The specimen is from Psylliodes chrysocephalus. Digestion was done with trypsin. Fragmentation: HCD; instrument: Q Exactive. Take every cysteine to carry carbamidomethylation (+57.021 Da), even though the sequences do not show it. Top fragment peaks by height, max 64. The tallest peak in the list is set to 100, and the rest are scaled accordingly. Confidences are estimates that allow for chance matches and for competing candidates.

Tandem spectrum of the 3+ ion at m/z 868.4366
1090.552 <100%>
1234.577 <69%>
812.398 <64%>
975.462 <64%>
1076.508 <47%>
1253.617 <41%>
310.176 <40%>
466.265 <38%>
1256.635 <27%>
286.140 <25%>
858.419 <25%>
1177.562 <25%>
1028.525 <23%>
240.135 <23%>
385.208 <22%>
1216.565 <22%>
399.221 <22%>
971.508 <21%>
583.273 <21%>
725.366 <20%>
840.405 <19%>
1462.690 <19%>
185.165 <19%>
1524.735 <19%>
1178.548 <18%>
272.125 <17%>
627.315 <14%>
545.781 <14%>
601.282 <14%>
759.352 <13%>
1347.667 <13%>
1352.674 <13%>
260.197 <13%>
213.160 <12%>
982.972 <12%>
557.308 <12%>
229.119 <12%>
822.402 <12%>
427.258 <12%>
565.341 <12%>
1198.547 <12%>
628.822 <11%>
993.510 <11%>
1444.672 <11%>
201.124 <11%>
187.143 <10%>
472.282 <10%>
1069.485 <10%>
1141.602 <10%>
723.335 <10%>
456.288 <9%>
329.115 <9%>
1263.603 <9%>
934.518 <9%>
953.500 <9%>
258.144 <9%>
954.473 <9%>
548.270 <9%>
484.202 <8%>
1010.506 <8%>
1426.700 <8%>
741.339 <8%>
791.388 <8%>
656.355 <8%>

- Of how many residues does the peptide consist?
  Residue count: 24.

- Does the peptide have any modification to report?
  Modifications to report: none.

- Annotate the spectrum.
  y2 (310.176), y4 (466.265), y5 (565.341), y6 (725.366), y7 (812.398), y8 (975.462), y9 (1076.508), y10 (1177.562), y11 (1234.577), y12 (1347.667), y13 (1462.690), b2 (258.144), b5 (601.282), b7 (759.352), b8 (858.419), b9 (971.508), b10 (1028.525), b11 (1141.602), b12 (1256.635), b12²⁺ (628.822), y11-H2O (1216.565), y13-H2O (1444.672), y13-NH3²⁺ (723.335), b2-H2O (240.135), b4-H2O (484.202), b5-H2O (583.273), b7-H2O (741.339), b8-H2O (840.405), b9-H2O (953.500), b9-NH3 (954.473), b10-H2O (1010.506), internal-VI-CO (185.165), internal-TV (201.124), internal-VI (213.160), internal-EV (229.119), internal-EVG (286.140), internal-IGID (399.221)

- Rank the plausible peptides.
  - EKDEVGTVIGIDLGTTYSCVGVYK: 0.99

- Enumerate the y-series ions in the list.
  y2, y4, y5, y6, y7, y8, y9, y10, y11, y12 and y13.

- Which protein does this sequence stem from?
  Endoplasmic reticulum chaperone BIP (PSYICH_LOCUS7878, A0A9P0CZ49), residues 25 to 48.